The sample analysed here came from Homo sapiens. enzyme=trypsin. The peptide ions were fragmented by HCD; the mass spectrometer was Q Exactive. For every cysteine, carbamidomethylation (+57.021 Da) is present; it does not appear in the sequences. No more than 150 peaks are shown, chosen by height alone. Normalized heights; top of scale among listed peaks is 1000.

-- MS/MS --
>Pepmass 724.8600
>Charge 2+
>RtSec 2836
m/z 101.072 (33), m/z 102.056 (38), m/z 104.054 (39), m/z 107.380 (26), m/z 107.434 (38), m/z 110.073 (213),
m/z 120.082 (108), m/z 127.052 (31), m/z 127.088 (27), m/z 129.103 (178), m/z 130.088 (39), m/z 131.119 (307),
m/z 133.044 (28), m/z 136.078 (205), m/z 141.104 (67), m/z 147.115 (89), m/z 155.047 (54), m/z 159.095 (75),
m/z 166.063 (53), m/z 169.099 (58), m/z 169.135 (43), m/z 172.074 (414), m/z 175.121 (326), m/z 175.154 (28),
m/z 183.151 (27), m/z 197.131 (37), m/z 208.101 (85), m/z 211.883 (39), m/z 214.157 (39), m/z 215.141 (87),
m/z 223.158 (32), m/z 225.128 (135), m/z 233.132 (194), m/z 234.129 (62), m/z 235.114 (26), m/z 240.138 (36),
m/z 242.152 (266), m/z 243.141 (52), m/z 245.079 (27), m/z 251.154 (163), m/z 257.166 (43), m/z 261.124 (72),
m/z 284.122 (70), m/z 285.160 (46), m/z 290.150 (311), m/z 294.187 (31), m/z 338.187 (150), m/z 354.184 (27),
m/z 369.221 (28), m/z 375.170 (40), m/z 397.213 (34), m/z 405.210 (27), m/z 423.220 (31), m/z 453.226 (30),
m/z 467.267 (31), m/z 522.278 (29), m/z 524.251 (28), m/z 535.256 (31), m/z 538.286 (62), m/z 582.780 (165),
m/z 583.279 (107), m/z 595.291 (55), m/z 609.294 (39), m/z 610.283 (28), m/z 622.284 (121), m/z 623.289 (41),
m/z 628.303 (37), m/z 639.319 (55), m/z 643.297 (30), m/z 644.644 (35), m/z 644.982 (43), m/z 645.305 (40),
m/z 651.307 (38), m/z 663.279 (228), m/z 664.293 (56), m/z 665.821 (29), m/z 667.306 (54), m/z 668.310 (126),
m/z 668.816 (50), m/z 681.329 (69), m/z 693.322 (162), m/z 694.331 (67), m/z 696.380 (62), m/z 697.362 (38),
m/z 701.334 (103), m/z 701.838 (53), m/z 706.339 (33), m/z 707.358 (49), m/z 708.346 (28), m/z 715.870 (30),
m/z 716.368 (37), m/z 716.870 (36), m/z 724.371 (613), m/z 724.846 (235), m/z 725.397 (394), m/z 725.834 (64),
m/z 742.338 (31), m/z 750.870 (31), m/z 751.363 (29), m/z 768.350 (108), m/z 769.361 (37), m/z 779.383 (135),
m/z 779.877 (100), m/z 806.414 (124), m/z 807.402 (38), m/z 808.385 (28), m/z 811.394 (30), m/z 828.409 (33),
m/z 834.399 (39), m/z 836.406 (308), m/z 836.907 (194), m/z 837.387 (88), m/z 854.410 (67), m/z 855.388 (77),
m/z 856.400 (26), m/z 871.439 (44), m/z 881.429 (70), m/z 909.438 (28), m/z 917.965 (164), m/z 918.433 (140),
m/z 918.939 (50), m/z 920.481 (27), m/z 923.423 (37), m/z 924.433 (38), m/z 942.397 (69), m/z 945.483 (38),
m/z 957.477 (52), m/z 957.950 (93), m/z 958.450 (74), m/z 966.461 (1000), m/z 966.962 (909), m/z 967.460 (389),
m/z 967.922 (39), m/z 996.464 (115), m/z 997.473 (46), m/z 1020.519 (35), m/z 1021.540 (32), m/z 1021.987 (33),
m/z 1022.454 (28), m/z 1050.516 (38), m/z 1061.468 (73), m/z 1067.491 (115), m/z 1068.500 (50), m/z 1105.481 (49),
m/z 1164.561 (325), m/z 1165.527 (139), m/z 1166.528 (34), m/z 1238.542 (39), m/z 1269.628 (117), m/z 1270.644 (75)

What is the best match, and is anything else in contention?
GNLPADITEDEFK (firm, 99%)

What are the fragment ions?
147.115: y1 +K
294.187: y2 +F
423.220: y3 +E
667.306: y5 +ED
768.350: y6 +T
881.429: y7 +I
996.464: y8 +D
1067.491: y9 +A
1164.561: y10 +P
582.780: y10^2
639.319: y11^2 +L
172.074: b2 +GN
285.160: b3 +L
129.103: y1-H2O
130.088: y1-NH3
405.210: y3-H2O
155.047: b2-NH3
257.166: a3
102.056: immonium E
120.082: immonium F
583.279: y10^2 iso1
997.473: y8 iso1
1068.500: y9 iso1

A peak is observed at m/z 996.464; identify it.
m/z 996.464 represents y8, namely the last 8 residues (DITEDEFK), charge 1+.